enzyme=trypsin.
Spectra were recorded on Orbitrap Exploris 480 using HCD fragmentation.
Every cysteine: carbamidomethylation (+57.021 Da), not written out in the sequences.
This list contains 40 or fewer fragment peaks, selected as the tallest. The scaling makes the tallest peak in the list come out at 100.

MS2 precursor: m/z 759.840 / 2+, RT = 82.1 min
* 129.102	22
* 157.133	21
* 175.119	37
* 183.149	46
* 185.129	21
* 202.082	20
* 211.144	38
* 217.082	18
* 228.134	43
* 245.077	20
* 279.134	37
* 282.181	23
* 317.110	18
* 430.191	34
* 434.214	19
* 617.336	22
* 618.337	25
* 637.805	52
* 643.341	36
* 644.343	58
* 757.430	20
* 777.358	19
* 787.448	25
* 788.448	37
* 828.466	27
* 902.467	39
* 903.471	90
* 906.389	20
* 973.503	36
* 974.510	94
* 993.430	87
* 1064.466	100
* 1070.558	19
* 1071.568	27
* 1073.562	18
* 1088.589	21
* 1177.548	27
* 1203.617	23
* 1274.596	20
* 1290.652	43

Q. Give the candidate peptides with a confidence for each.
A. DEPLASEDLDVCR
Reliability: 0.99
Could also be: none found

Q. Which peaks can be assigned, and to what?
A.
m/z 175.12: y1
m/z 434.21: y3
m/z 777.36: y6
m/z 906.39: y7
m/z 993.43: y8
m/z 1064.47: y9
m/z 1177.55: y10
m/z 1274.60: y11
m/z 637.81: y11^2
m/z 245.08: b2
m/z 217.08: a2
m/z 282.18: internal PLA

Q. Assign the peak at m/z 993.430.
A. m/z 993.430 is due to y8, that is, the last 8 residues (SEDLDVCR), charge 1+.

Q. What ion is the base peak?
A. m/z 1064.466 = y9; the last 9 residues (ASEDLDVCR), charge 1+.

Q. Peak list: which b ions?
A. b2.